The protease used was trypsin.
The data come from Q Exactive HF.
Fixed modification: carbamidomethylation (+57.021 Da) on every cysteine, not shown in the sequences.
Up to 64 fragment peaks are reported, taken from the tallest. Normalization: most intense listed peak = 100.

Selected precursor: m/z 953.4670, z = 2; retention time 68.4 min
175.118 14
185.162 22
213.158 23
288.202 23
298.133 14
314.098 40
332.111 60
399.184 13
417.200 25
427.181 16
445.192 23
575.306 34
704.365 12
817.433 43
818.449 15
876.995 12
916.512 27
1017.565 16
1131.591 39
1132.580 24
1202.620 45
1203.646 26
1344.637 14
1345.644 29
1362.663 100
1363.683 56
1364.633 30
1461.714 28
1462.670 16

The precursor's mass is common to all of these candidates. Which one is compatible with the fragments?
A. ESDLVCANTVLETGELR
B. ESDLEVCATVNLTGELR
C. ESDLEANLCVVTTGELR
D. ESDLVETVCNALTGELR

A, which is ESDLVCANTVLETGELR.

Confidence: 0.99
Peak labels: {"y1": 175.118, "internal LV-CO": 185.162, "internal LV": 213.158, "y2": 288.202, "b3-H2O": 314.098, "b3": 332.111, "b4-H2O": 427.181, "b4": 445.192, "y5": 575.306, "y6": 704.365, "y7": 817.433, "y8": 916.512, "y9": 1017.565, "y10": 1131.591, "y11": 1202.620, "y12-H2O": 1344.637, "y12-NH3": 1345.644, "y12": 1362.663, "y13": 1461.714}